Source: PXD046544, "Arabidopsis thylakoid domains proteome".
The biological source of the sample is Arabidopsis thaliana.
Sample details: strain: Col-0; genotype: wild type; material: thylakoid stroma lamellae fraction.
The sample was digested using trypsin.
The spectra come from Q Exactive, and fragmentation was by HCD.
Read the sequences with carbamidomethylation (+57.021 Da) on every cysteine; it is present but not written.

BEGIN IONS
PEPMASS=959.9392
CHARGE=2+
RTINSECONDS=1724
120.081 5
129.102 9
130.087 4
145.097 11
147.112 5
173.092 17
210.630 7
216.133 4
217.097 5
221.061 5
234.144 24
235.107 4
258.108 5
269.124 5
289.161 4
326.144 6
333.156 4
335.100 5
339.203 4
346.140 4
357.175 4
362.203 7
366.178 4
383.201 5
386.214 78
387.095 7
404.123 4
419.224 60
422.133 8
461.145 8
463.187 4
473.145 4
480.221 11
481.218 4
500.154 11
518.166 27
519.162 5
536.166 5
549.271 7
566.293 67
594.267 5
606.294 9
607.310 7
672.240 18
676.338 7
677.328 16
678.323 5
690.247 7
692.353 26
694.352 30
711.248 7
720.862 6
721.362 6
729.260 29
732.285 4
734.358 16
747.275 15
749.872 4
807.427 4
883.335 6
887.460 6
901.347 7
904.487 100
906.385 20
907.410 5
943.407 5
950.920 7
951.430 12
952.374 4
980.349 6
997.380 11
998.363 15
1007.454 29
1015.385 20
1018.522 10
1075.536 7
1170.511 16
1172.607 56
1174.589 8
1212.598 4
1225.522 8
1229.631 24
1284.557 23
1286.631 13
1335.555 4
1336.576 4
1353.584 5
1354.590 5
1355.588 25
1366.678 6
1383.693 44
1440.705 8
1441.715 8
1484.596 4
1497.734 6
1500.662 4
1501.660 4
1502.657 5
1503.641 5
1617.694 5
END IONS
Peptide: SGGGM[Dioxidation]GGPGGPGNPLQFGQSK
P(correct): 0.85
Also possible: other (confidence 0.15)
Modified residues: dioxidation on M5
Monoisotopic mass: 1917.8639 Da
Cleavages seen: 16 of 20
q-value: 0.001
Neutral mass: 1917.864 Da
Stretches of unproven order: S1-M5
Fragment matches:
- y1, 147.11
- y2, 234.14
- y3, 362.20
- y4, 419.22
- y5, 566.29
- y6, 694.35
- y7, 807.43
- y8, 904.49
- y9, 1018.52
- y10, 1075.54
- y11, 1172.61
- y12, 1229.63
- y13, 1286.63
- y14, 1383.69
- y14 2+, 692.35
- y15, 1440.71
- y15 2+, 720.86
- y16, 1497.73
- b5, 422.13
- b9, 690.25
- b10, 747.28
- b12, 901.35
- b13, 1015.39
- b15, 1225.52
- b16, 1353.58
- b17, 1500.66
- y1-H2O, 129.10
- y1-NH3, 130.09
- y2-H2O, 216.13
- y5-NH3, 549.27
- y6-H2O, 676.34
- y6-NH3, 677.33
- y8-NH3, 887.46
- y12-NH3, 1212.60
- y14-NH3, 1366.68
- y20-H2O 2+, 907.41
- b5-H2O, 404.12
- b6-H2O, 461.15
- b7-H2O, 518.17
- b9-H2O, 672.24
- b10-H2O, 729.26
- b12-H2O, 883.34
- b13-H2O, 997.38
- b13-NH3, 998.36
- b16-H2O, 1335.56
- b16-NH3, 1336.58
- precursor-H2O 2+, 950.92
- precursor-NH3 2+, 951.43
- internal GM[Dioxidation], 221.06
- internal PGN, 269.12
- internal GPGN, 326.14
- internal QFG, 333.16
- internal GGGM[Dioxidation], 335.10
- internal PLQ, 339.20
- internal PGNP, 366.18
- internal PGGPGN, 480.22
- imm. F, 120.08
- y15 2+ isotope, 721.36
- b16 isotope, 1354.59
- y15 isotope, 1441.72
- b17 isotope, 1501.66
- b17 2nd isotope, 1502.66